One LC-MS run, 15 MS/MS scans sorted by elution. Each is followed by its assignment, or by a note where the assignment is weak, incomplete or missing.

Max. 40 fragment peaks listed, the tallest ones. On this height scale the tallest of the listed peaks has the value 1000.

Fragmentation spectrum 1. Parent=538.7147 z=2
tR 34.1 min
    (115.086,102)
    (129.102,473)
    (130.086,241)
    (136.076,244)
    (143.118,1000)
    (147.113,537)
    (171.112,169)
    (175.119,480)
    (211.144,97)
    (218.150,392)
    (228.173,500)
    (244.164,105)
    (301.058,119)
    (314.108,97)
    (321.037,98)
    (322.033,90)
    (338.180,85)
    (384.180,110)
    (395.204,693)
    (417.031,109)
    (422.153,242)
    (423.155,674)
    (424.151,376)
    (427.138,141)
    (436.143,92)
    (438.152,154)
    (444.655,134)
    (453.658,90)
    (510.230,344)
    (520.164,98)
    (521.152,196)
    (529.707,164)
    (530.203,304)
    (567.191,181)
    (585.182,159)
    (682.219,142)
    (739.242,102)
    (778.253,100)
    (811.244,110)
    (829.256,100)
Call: GLQDEDGYR + an aluminium ion in place of three protons (+23.958 Da) (site open), probability 90%
Identified fragments: y1 at 175.119; y2 at 338.180; y3 at 395.204; y4 at 510.230; y6 at 778.253; y7^2 at 453.658; b2 at 171.112; b4 at 438.152; b5 at 567.191; b6 at 682.219; b7 at 739.242; y7-H2O^2 at 444.655; a2 at 143.118; precursor-H2O^2 at 529.707; precursor-NH3^2 at 530.203; imm. Y at 136.076

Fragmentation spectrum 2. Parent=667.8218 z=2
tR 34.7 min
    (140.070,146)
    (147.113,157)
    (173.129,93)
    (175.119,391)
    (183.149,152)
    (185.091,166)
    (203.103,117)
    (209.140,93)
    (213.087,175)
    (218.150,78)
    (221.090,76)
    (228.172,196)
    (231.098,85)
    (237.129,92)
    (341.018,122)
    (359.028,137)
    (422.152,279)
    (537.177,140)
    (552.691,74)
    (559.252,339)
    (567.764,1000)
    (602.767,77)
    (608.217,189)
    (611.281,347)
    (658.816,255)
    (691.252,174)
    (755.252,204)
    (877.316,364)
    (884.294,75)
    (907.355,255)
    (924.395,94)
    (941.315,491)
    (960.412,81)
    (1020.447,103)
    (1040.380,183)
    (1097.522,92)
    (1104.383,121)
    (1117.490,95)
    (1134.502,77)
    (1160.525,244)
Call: LSPLGEEM(diox)RDR, probability 40%
Identified fragments: y1 at 175.119; y9^2 at 567.764; y10^2 at 611.281; b10 at 1160.525; y7-NH3 at 907.355; y8-NH3 at 1020.447; y9-NH3 at 1117.490; y9-NH3^2 at 559.252; y10-NH3^2 at 602.767; a2 at 173.129; precursor-H2O^2 at 658.816; internal SP at 185.091

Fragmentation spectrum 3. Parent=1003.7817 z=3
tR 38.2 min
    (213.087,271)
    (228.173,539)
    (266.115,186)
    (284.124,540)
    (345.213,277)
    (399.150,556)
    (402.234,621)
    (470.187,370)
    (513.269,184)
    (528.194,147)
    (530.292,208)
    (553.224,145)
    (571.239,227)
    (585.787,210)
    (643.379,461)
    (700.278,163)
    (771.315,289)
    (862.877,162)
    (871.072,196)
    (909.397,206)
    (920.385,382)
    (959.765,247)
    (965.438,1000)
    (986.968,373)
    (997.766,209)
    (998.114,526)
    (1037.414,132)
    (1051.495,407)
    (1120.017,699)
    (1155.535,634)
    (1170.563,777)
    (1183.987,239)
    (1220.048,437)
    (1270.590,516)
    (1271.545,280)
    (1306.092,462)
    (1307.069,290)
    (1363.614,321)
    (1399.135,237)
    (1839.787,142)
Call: unknown

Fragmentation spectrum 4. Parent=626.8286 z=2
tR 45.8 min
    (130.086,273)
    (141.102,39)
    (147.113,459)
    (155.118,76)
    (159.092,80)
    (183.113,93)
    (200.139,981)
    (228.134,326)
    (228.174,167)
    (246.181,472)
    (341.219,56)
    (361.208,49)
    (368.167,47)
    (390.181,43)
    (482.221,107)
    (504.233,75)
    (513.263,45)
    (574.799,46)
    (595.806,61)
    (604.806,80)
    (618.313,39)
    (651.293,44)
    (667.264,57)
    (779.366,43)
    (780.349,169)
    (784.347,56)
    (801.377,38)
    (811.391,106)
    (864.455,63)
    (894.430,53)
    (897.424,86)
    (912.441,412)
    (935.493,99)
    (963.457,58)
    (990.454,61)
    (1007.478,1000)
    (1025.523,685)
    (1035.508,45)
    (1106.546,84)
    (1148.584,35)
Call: no confident match

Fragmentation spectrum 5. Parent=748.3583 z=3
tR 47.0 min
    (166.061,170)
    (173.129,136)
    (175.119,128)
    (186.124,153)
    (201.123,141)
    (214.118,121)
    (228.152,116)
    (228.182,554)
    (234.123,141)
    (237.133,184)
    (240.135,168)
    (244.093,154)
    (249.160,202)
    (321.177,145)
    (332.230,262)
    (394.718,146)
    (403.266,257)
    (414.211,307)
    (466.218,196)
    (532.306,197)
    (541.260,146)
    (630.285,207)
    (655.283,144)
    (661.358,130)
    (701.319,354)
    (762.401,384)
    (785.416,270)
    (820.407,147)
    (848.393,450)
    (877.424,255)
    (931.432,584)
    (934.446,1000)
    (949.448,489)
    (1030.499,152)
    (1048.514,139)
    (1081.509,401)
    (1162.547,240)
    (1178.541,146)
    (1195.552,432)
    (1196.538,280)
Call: LYHSEAFTVNFGDTEEAK(cam)K, probability 55%; or LYHSEAFTVNFGDTEEAKK(cam), probability 15%
Identified fragments for the leading candidate: y2 at 332.230; y3 at 403.266; y4 at 532.306; y5 at 661.358; y6 at 762.401; y7 at 877.424; y8 at 934.446; y9 at 1081.509; y9^2 at 541.260; y10 at 1195.552; b3 at 414.211; b5 at 630.285; b6 at 701.319; b7 at 848.393; b8 at 949.448; b9 at 1048.514; b10 at 1162.547; y10-NH3 at 1178.541; b8-H2O at 931.432; b8-H2O^2 at 466.218; b9-H2O at 1030.499; a2 at 249.160; internal TV-CO at 173.129; internal VN-CO at 186.124; internal TV at 201.123; internal VN at 214.118

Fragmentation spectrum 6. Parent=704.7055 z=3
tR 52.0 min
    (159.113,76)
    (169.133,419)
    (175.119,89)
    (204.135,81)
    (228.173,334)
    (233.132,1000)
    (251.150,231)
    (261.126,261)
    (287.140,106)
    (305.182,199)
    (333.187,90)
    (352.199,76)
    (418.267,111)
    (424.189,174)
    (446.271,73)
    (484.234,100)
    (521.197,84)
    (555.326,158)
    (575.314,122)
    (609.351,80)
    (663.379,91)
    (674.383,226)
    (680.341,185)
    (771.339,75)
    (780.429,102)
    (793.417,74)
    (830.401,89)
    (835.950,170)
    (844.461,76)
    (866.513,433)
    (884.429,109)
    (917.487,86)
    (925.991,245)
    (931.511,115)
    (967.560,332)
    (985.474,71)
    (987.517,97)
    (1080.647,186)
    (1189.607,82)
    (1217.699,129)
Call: M(ox)LYQNDLHLTPTLHLTGK selected as M+1, probability 99%
Identified fragments: y2 at 204.135; y3 at 305.182; y4 at 418.267; y5 at 555.326; y8 at 866.513; y9 at 967.560; y10 at 1080.647; y11 at 1217.699; y11^2 at 609.351; y14^2 at 780.429; y15^2 at 844.461; y16^2 at 925.991; b2 at 261.126; b3 at 424.189; y15-NH3^2 at 835.950; y16-NH3^2 at 917.487; b7-CH4SO at 830.401; a2 at 233.132; internal LH at 251.150; internal HLT at 352.199; internal YQND at 521.197; internal PTLHLT at 663.379

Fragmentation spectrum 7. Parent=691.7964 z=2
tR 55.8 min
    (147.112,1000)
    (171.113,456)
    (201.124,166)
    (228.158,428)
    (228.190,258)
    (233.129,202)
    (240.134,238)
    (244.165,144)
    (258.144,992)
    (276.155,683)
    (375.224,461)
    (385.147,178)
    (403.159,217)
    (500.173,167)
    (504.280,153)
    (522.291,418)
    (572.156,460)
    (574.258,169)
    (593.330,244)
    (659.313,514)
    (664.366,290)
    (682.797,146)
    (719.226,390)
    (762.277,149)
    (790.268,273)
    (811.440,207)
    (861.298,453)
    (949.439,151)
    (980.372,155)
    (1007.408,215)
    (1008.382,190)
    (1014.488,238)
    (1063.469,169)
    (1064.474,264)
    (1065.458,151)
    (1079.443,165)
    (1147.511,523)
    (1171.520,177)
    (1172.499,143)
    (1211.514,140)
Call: AVM(ox)DDFAAFVEK, carrying an aluminium ion in place of three protons (+23.958 Da) at an undetermined site, probability 90%
Identified fragments: y1 at 147.112; y2 at 276.155; y3 at 375.224; y4 at 522.291; y5 at 593.330; y6 at 664.366; y7 at 811.440; y9 at 1065.458; b2 at 171.113; b5 at 572.156; b6 at 719.226; b7 at 790.268; b8 at 861.298; b9 at 1008.382; y2-H2O at 258.144; y4-H2O at 504.280; a9 at 980.372; precursor-H2O^2 at 682.797

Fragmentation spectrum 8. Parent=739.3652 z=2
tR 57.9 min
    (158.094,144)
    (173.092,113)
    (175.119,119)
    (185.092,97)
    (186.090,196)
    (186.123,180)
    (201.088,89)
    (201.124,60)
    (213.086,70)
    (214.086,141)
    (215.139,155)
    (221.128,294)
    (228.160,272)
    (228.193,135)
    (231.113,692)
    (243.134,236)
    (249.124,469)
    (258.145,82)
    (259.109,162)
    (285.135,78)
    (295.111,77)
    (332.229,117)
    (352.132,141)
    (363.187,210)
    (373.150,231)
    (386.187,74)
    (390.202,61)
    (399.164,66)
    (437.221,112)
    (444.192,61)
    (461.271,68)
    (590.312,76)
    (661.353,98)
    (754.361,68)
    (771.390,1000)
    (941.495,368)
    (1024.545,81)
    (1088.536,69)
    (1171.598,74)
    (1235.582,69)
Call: LEFM(ox)GLPNQWAR, probability 85%
Identified fragments: y1 at 175.119; y6 at 771.390; y8 at 941.495; y9 at 1088.536; b2 at 243.134; b3 at 390.202; y1-NH3 at 158.094; y6-NH3 at 754.361; y10-CH4SO at 1171.598; a2 at 215.139; internal FM(ox)G at 352.132

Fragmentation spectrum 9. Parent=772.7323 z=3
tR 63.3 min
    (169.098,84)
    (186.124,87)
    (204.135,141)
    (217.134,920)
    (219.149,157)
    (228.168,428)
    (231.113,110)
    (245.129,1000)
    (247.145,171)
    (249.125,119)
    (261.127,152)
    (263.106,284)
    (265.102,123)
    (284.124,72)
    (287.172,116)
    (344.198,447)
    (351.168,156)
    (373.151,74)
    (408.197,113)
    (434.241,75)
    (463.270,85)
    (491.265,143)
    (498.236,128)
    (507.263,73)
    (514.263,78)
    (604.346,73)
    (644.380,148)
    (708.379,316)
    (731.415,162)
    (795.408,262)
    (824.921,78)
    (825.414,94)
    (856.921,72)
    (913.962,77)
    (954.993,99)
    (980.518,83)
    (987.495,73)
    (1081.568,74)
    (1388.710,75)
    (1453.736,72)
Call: GPDSVVVHVYVKEIC(cam)RDTSR, probability 30%
Identified fragments: y16^2 at 980.518; y18^2 at 1081.568; y2-NH3 at 245.129

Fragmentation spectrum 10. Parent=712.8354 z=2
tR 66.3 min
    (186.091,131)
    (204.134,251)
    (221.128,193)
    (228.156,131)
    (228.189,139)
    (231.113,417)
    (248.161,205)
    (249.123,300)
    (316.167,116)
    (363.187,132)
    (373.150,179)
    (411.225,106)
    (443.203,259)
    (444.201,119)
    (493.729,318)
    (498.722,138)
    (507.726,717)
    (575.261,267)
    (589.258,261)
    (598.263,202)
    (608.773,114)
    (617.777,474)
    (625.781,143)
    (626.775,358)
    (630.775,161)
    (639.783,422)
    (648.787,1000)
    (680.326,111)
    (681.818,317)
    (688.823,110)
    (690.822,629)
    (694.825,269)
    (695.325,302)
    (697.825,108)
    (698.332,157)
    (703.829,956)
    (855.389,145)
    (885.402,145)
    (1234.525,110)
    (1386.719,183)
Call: VSFLSALEEYTK and a calcium ion in place of two protons (+37.947 Da), position not fixed by the fragments, probability 30%
Identified fragments: y2 at 248.161; y3 at 411.225; b8 at 885.402; b3-H2O at 316.167; precursor-H2O^2 at 703.829

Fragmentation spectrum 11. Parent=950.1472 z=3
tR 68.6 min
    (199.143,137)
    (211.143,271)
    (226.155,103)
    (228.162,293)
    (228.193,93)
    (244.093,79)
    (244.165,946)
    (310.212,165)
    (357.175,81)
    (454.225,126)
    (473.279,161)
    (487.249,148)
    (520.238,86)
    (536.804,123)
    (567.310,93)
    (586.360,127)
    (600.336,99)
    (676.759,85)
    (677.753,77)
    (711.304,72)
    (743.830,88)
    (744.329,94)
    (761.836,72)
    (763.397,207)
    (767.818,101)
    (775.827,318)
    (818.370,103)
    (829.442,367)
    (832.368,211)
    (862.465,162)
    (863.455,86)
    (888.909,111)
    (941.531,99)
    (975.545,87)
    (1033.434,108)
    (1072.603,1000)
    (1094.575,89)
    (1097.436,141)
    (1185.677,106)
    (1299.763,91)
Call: VVSM(ox)DENFHPLNELIPLVYIQDPK with a sodium ion in place of a proton (+21.982 Da) (unlocalised), probability 85%
Identified fragments: y2 at 244.165; y4 at 487.249; y5 at 600.336; y6 at 763.397; y7 at 862.465; y8 at 975.545; y9 at 1072.603; y9^2 at 536.804; y10 at 1185.677; b2 at 199.143; b9 at 1097.436; b12^2 at 711.304; b13^2 at 775.827; b14^2 at 832.368; b15^2 at 888.909; y2-H2O at 226.155; b9-CH4SO at 1033.434; internal PL at 211.143; internal EN at 244.093; internal PLV at 310.212; internal LNE at 357.175; internal PLNE at 454.225; internal YIQD at 520.238; internal PLNEL at 567.310; internal PLVYI at 586.360

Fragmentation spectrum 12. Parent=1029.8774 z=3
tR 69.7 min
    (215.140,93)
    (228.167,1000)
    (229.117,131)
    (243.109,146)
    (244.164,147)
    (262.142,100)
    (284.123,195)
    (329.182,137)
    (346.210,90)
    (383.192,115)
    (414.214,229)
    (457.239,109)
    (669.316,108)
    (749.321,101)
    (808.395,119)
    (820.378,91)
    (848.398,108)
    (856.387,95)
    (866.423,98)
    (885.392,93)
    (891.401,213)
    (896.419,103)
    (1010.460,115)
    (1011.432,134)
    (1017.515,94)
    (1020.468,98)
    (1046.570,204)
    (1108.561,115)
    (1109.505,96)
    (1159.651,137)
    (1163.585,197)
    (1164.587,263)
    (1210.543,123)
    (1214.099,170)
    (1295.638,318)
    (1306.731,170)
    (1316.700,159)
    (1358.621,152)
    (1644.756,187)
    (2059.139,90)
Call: TLNQPDSQLQLTTGNGLFLSEGLK(cm)LVDK, probability 35%
Identified fragments: y2 at 262.142; y9 at 1046.570; y10 at 1159.651; y11 at 1306.731; b2 at 215.140; b3 at 329.182; b4 at 457.239; b6 at 669.316

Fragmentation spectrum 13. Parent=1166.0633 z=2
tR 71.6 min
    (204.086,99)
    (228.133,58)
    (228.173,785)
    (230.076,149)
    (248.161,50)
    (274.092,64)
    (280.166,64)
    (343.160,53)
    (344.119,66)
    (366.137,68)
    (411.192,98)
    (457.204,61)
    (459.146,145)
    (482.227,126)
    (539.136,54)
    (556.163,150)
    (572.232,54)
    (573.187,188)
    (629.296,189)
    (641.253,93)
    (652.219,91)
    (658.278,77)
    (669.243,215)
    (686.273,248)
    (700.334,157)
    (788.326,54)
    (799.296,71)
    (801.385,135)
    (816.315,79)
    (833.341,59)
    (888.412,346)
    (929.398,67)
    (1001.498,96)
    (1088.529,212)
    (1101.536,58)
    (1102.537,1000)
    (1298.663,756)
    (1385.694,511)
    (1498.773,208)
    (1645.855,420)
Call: NDNDNIFLSPLSISTAFAM(diox)TK, probability 90%
Identified fragments: y2 at 248.161; y3 at 411.192; y4 at 482.227; y5 at 629.296; y6 at 700.334; y7 at 801.385; y8 at 888.412; y9 at 1001.498; y10 at 1088.529; y12 at 1298.663; y13 at 1385.694; y14 at 1498.773; y15 at 1645.855; b2 at 230.076; b3 at 344.119; b4 at 459.146; b5 at 573.187; b6 at 686.273; b7 at 833.341; b5-NH3 at 556.163; b6-NH3 at 669.243; b7-NH3 at 816.315; b8-NH3 at 929.398; a6 at 658.278; internal NI at 228.133; internal DNI at 343.160; internal NDNI at 457.204

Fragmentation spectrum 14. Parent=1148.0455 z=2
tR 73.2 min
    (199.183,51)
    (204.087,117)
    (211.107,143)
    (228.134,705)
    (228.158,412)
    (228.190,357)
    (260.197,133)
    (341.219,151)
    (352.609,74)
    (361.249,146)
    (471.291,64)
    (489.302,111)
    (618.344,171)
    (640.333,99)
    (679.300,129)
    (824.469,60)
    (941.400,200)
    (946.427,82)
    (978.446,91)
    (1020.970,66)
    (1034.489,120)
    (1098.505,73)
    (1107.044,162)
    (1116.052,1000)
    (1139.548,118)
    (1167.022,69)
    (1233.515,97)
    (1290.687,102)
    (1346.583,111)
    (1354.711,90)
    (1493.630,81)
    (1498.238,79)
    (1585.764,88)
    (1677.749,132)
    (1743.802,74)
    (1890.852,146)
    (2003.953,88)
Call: VQLSNDFDEYIM(ox)AIEQTIK + a sodium ion in place of a proton (+21.982 Da) (site open), probability 90%
Identified fragments: y2 at 260.197; y3 at 361.249; y4 at 489.302; y5 at 618.344; y11 at 1354.711; y17^2 at 1034.489; y18^2 at 1098.505; b2 at 228.134; b3 at 341.219; b6 at 679.300; b8 at 941.400; b10 at 1233.515; b11 at 1346.583; b12 at 1493.630; b14 at 1677.749; y4-H2O at 471.291; y17-CH4SO at 2003.953; b2-NH3 at 211.107; precursor-CH4SO^2 at 1116.052; precursor-NH3^2 at 1139.548

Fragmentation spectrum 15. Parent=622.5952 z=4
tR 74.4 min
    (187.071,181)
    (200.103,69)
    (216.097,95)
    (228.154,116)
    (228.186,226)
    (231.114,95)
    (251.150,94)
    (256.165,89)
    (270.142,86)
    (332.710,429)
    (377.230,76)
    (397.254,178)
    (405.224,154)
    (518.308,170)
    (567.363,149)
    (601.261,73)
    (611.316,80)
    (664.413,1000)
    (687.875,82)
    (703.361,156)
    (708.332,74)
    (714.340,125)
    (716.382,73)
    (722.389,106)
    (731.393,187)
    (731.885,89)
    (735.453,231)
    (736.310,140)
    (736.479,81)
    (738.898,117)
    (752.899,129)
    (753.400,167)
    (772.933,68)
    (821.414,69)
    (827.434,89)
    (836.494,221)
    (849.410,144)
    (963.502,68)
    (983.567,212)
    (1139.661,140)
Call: unassigned

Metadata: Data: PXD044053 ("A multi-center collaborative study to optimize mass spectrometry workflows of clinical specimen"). The sample was prepared from Homo sapiens. Proteolytic enzyme: trypsin. Frag. method: HCD.